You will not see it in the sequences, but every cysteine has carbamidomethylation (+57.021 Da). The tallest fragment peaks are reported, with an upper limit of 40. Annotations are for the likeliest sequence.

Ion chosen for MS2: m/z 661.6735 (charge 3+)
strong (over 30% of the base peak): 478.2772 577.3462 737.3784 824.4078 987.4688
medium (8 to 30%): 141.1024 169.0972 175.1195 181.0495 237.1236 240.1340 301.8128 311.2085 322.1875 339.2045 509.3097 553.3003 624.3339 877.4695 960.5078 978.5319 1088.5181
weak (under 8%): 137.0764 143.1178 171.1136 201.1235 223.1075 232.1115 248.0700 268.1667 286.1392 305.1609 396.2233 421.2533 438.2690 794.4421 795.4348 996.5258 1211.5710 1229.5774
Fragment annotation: {"175.1195": "y1 +R", "322.1875": "y2 +F", "421.2533": "y3 +V", "478.2772": "y4 +G", "577.3462": "y5 +V", "737.3784": "y6 +C", "824.4078": "y7 +S", "987.4688": "y8 +Y", "1088.5181": "y9 +T", "169.0972": "b2 +AP", "240.1340": "b3 +A", "339.2045": "b4 +V", "396.2233": "b5 +G", "509.3097": "b6 +I", "624.3339": "b7 +D", "794.4421": "b9 +LG", "996.5258": "b11 +TT", "305.1609": "y2-NH3", "1229.5774": "y11-NH3", "877.4695": "b10-H2O", "978.5319": "b11-H2O", "141.1024": "a2", "311.2085": "a4", "143.1178": "int AV-CO", "171.1136": "int AV", "248.0700": "int SC", "268.1667": "int PAV", "286.1392": "int GID", "438.2690": "int PAVGI", "553.3003": "int PAVGID"}
Peptide: APAVGIDLGTTYSCVGVFR
Reliability: very strong, 99%
PTMs: only the fixed ones
Chemical formula: C88H139N23O27S
Cleavages seen: 16 of 18
Protein match: Heat shock protein 70 (SMACR_08900, A0A8S8ZGZ7)

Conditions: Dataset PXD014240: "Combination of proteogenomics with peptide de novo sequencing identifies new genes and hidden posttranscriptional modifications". The sample was prepared from Sordaria macrospora. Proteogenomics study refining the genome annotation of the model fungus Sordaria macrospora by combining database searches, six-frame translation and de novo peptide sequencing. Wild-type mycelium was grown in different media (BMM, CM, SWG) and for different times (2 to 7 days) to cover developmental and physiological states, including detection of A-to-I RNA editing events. Conditions of this sample: strain: R19027 (wild type); genotype: wild type; genome: PRJNA391581; material: mycelium; time: 7 days; medium: BMM liquid medium; method: trypsin digestion, pH 8. The digesting enzyme was trypsin.